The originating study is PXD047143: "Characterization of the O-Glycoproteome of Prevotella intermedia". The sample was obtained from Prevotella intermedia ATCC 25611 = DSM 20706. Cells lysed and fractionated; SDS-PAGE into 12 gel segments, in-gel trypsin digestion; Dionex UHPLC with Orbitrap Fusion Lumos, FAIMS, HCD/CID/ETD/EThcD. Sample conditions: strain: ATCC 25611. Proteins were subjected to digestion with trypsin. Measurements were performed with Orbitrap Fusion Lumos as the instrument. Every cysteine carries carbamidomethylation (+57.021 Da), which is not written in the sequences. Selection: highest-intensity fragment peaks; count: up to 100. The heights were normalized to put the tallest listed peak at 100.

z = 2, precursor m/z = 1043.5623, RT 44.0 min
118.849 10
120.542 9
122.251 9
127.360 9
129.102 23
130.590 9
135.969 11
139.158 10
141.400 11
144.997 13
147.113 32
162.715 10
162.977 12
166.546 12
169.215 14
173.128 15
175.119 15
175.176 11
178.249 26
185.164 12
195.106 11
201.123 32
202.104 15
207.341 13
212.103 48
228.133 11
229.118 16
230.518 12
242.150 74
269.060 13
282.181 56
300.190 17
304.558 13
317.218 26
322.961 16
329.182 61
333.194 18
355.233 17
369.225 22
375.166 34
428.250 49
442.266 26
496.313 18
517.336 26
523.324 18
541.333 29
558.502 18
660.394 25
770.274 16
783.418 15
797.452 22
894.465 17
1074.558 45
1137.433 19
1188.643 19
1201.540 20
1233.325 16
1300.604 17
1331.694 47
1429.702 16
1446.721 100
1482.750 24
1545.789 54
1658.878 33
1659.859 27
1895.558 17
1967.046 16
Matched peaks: 1446.721 = y13 | 329.182 = internal-SLQ | 282.181 = b3-H2O | 1545.789 = y14 | 428.250 = b4 | 1331.694 = y12 | 1074.558 = y9 | 1658.878 = y15 | 147.113 = y1 | 541.333 = b5 | 442.266 = internal-SLQL | 660.394 = y6 | 129.102 = y1-H2O | 797.452 = y7 | 523.324 = b5-H2O | 894.465 = y8-NH3 | 300.190 = b3 | 355.233 = internal-LQL | 1429.702 = y13-NH3
Hits: {"VSLQLVDGSIYNHEGTIIK": "high, 99%"}
Molecular formula: C93H152N24O30
Matched intensity: 44%
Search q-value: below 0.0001
Residues the ladder does not order: V1-L3, G8-I10, Y11-N12, E14-I18